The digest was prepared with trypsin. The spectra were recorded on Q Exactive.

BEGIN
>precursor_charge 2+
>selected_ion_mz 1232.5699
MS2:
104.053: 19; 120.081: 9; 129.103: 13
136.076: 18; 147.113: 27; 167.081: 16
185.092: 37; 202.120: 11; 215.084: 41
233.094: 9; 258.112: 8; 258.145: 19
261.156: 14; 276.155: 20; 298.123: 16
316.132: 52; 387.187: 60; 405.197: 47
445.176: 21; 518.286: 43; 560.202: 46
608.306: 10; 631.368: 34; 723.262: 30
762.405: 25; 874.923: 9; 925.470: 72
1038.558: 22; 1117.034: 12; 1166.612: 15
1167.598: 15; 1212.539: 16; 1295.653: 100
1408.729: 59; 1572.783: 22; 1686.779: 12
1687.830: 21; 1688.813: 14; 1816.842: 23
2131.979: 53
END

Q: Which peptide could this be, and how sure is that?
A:
#1 MTTPSMEDYIEQIYMLIEEK | very strong, 99%

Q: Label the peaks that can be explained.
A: [(1295.653, "y10"), (925.470, "y7"), (387.187, "y3-H2O"), (1408.729, "y11"), (316.132, "b3-H2O"), (405.197, "y3"), (560.202, "internal PSMED"), (518.286, "y4"), (215.084, "b2-H2O"), (185.092, "internal PS"), (631.368, "y5"), (723.262, "internal PSMEDY"), (147.113, "y1"), (762.405, "y6"), (1038.558, "y8"), (445.176, "internal PSME"), (276.155, "y2"), (104.053, "imm(M)"), (258.145, "y2-H2O"), (136.076, "imm(Y)"), (167.081, "internal PS-H2O"), (1166.612, "y9"), (129.103, "y1-H2O"), (233.094, "b2")]

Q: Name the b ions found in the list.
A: b2.

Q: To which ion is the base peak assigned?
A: Assignment for m/z 1295.653: y10, i.e. the last 10 residues (EQIYMLIEEK), charge 1+.

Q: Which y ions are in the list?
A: y1, y2, y3, y4, y5, y6, y7, y8, y9, y10 and y11.

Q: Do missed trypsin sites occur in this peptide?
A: There are none.